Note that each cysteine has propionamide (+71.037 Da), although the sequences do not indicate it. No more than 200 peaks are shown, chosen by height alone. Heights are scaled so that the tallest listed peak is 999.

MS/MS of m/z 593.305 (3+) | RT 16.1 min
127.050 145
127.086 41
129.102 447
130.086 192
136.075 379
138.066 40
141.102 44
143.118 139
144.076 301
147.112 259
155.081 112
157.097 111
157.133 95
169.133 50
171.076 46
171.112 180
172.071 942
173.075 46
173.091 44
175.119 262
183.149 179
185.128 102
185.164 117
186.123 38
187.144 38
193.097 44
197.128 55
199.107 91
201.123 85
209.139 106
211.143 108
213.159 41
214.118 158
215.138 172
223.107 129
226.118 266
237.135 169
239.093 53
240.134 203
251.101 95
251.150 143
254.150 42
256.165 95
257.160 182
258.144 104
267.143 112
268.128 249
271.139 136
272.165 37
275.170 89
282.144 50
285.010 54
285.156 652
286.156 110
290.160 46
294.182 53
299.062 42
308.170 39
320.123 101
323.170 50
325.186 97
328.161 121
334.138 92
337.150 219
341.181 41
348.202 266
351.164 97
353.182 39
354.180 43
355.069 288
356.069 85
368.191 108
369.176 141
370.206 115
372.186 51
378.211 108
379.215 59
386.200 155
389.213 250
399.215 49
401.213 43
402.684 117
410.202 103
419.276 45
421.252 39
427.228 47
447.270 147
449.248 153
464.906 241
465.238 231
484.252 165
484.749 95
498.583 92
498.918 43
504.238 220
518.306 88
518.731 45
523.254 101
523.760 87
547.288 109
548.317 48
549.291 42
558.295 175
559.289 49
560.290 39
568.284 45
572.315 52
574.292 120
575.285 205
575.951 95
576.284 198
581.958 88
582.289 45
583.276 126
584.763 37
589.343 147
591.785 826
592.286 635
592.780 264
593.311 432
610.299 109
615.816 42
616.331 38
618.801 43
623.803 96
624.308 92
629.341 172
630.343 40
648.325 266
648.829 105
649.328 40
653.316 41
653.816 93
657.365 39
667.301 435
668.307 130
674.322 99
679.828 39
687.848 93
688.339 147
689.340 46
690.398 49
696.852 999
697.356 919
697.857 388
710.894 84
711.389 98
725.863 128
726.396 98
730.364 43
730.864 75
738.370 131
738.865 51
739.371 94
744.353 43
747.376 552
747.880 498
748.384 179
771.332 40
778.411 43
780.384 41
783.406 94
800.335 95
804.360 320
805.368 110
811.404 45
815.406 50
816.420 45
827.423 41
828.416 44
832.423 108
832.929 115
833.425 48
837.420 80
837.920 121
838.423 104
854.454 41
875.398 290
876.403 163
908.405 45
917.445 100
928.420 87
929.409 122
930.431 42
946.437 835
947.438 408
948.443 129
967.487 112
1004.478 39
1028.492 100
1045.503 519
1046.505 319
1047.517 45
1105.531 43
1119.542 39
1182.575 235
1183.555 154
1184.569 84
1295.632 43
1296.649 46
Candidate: NGLTPLHVAAHYDNQK
Match confidence: 99%
Bond coverage: 14 of 15
Measured neutral mass: 1776.893 Da
Order not shown by the fragments: L6-H7
Marked peaks:
| m/z | ion |
|---|---|
| 129.102 | y1-18 |
| 130.086 | y1-17 |
| 136.075 | immonium Y |
| 143.118 | internal-GL-28 |
| 144.076 | a2 |
| 147.112 | y1 |
| 171.112 | internal-GL |
| 172.071 | b2 |
| 173.075 | b2 13C |
| 183.149 | internal-PL-28 |
| 187.144 | internal-LT-28 |
| 197.128 | internal-LT-18 |
| 199.107 | internal-TP |
| 209.139 | internal-HV-28 |
| 211.143 | internal-PL |
| 215.138 | internal-LT |
| 237.135 | internal-HV |
| 251.150 | internal-LH |
| 257.160 | a3 |
| 258.144 | y2-17 |
| 267.143 | b3-18 |
| 268.128 | b3-17 |
| 275.170 | y2 |
| 285.156 | b3 |
| 286.156 | b3 13C |
| 308.170 | internal-HVA |
| 348.202 | internal-PLH |
| 368.191 | b4-18 |
| 369.176 | b4-17 |
| 372.186 | y3-17 |
| 386.200 | b4 |
| 389.213 | y3 |
| 402.684 | y6^2+ |
| 421.252 | internal-LHVA |
| 447.270 | internal-PLHV |
| 449.248 | internal-TPLH |
| 498.583 | y13^3+ |
| 498.918 | y13^3+ 13C |
| 504.238 | y4 |
| 518.306 | internal-PLHVA |
| 523.254 | y9^2+ |
| 523.760 | y9^2+ 13C |
| 583.276 | y10-17^2+ |
| 589.343 | internal-PLHVAA |
| 648.325 | y11^2+ |
| 648.829 | y11^2+ 13C |
| 649.328 | y11^2+ 13C2 |
| 667.301 | y5 |
| 668.307 | y5 13C |
| 687.848 | y12-18^2+ |
| 688.339 | y12-17^2+ |
| 696.852 | y12^2+ |
| 697.356 | y12^2+ 13C |
| 697.857 | y12^2+ 13C2 |
| 738.370 | y13-18^2+ |
| 738.865 | y13-18^2+ 13C |
| 747.376 | y13^2+ |
| 747.880 | y13^2+ 13C |
| 748.384 | y13^2+ 13C2 |
| 804.360 | y6 |
| 805.368 | y6 13C |
| 832.423 | y15^2+ |
| 832.929 | y15^2+ 13C |
| 833.425 | y15^2+ 13C2 |
| 875.398 | y7 |
| 876.403 | y7 13C |
| 928.420 | y8-18 |
| 929.409 | y8-17 |
| 946.437 | y8 |
| 947.438 | y8 13C |
| 948.443 | y8 13C2 |
| 1045.503 | y9 |
| 1046.505 | y9 13C |
| 1047.517 | y9 13C2 |

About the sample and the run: The analysed material came from Homo sapiens. Brain homogenised, sarkosyl-insoluble fraction isolated, FASP digestion with trypsin, C18 desalting; nanoLC (120 min gradient, C18) on Q Exactive, label-free DDA with HCD. Recorded for this sample: material: brain tissue, Brodmann area 39; extract: sarkosyl-insoluble fraction; clinical group: progressive supranuclear palsy. The protein sample was treated with trypsin for digestion. Run on Q Exactive HF, fragmented with HCD.